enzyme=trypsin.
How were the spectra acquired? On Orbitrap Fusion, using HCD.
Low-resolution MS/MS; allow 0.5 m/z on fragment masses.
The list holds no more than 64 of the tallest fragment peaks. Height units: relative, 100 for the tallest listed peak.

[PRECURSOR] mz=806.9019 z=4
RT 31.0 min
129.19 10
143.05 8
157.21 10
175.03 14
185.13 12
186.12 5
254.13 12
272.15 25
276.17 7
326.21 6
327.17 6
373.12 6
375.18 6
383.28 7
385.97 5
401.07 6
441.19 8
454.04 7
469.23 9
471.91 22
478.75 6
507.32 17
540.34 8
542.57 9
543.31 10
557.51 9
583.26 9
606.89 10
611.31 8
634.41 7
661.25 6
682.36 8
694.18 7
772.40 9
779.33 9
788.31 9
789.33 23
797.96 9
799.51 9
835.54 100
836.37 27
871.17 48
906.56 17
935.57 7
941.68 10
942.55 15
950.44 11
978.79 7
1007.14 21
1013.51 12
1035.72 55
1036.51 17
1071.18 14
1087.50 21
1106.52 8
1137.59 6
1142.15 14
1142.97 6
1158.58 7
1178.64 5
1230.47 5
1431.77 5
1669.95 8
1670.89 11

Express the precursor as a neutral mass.
From (m/z − 1.00728) × 4 we get 3223.578 Da.

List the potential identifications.
LASMPSGGAVAAAAGGGSAAPAAGGSAAPAEEKKEEK [0.99]

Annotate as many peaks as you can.
129.19: y1-H2O; 157.21: a2; 185.13: b2; 254.13: b3-H2O; 272.15: b3; 276.17: y2; 375.18: a4; 471.91: b11 2+; 507.32: b12 2+; 661.25: y5; 772.40: b9; 835.54: y17 2+; 871.17: y18 2+; 906.56: y19 2+; 941.68: y33 3+ or y20-NH3 2+; 942.55: b11; 950.44: y20 2+; 1007.14: y22 2+; 1013.51: b12; 1035.72: y23 2+; 1071.18: y24 2+; 1087.50: y9; 1106.52: y25 2+; 1137.59: b14-H2O; 1142.15: y26 2+; 1158.58: y10; 1669.95: y17

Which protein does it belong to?
Large ribosomal subunit protein P2 (rplp2.S, Q6GQC6), residues 62 to 98.

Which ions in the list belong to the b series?
b2, b3, b9, b11 and b12.

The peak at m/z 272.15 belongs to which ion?
m/z 272.15 corresponds to b3, i.e. the first 3 residues (LAS), charge 1+.

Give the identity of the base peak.
The signal at m/z 835.54 is annotated y17 2+: the last 17 residues (PAAGGSAAPAEEKKEEK), charge 2+.